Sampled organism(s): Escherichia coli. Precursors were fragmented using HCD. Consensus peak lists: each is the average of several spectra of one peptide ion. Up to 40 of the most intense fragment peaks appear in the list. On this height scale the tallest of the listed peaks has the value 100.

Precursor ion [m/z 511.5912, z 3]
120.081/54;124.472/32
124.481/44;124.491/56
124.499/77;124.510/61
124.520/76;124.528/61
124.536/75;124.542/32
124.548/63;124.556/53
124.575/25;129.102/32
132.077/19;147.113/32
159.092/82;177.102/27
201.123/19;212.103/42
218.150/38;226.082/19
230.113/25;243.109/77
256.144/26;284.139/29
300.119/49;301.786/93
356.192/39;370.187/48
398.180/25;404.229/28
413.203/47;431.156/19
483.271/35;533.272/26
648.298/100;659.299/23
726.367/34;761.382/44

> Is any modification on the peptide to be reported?
Negative.

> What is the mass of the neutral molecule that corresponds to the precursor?
Taking the proton mass 1.00728 off the m/z and then multiplying by 3 gives 1531.752 Da.

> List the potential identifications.
NQLTSDLLDEWAK (high, 99%)

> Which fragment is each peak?
y1 +K = 147.113, y2 +A = 218.150, y3 +W = 404.229, y4 +E = 533.272, y5 +D = 648.298, y6 +L = 761.382, b2 +NQ = 243.109, b3 +L = 356.192, b6 +TSD = 659.299, y1-H2O = 129.102, y2-NH3 = 201.123, b2-NH3 = 226.082, internal DEW = 431.156, imm. W = 159.092

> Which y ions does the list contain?
y1, y2, y3, y4, y5 and y6.

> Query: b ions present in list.
b2, b3 and b6.

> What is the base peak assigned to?
The ion observed at m/z 648.298 is y5. It represents the last 5 residues (DEWAK), charge 1+.

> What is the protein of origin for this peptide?
Beta-barrel assembly-enhancing protease (bepA, P66948), residues 290 to 302.